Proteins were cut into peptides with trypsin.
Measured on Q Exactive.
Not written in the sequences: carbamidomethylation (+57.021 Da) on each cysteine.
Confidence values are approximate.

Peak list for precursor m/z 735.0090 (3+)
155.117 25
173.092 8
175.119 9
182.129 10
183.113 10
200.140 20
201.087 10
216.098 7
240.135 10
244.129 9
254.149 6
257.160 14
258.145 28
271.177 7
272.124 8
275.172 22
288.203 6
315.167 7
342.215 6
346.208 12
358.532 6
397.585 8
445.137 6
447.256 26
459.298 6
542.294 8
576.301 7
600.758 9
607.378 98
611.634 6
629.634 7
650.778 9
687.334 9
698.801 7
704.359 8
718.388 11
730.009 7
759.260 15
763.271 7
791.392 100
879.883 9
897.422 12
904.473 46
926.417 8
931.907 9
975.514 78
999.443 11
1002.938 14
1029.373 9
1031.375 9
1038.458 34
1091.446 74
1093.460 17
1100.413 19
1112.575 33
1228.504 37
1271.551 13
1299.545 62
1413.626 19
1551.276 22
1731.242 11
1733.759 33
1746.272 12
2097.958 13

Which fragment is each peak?
int(TA) = 173.092; b2-H2O = 182.129; b2-NH3 = 183.113; b2 = 200.140; int(AE) = 201.087; int(SQ) = 216.098; b3-NH3 = 254.149; y2-H2O = 257.160; y2-NH3 = 258.145; b3 = 271.177; int(AAE) = 272.124; y2 = 275.172; b4 = 342.215; y3 = 346.208; y4 = 447.256; b6 = 542.294; y5 = 576.301; y6-NH3 = 687.334; y6 = 704.359; y7 = 791.392; y8 = 904.473; y9 = 975.514; b10 = 1091.446; y10 = 1112.575; b11 = 1228.504; a12 = 1271.551; b12 = 1299.545

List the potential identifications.
KAAAEACEMEHAISQETAQK
Confidence: confident, 99%

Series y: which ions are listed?
y2, y3, y4, y5, y6, y7, y8, y9 and y10.